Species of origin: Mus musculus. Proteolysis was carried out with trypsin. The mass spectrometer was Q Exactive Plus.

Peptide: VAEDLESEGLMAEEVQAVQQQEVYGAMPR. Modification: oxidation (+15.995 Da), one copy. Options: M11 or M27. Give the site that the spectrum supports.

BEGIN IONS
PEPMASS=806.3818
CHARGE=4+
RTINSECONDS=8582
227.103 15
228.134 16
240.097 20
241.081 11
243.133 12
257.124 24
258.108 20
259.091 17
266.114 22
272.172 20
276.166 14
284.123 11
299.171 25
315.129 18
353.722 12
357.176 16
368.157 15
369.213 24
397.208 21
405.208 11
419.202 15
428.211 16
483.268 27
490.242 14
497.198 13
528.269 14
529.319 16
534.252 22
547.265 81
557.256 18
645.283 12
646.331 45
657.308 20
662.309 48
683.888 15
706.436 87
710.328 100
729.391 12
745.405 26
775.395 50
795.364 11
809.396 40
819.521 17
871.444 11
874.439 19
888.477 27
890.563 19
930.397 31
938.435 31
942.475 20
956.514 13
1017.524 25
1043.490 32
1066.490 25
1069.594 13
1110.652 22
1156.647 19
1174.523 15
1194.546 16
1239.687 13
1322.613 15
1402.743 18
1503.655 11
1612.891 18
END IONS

Compatible with y5 at 547.265, y6 at 710.328 and y7 at 809.396: M27. Not compatible: M11. site: M27 | peptide: VAEDLESEGLMAEEVQAVQQQEVYGAM(ox)PR.

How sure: 99%
Matched peaks: 272.17: y2, 299.17: VQA internal, 357.18: EVQ internal, 405.21: y7^2, 419.20: y3, 428.21: EVQA internal, 483.27: y5-64, 490.24: y4, 528.27: b5, 547.27: y5, 646.33: y6-64, 657.31: b6, 710.33: y6, 809.40: y7, 874.44: y8-64, 930.40: b9, 938.44: y8, 1043.49: b10, 1066.49: y9, 1174.52: b11, 1194.55: y10, 1322.61: y11, 1503.66: b14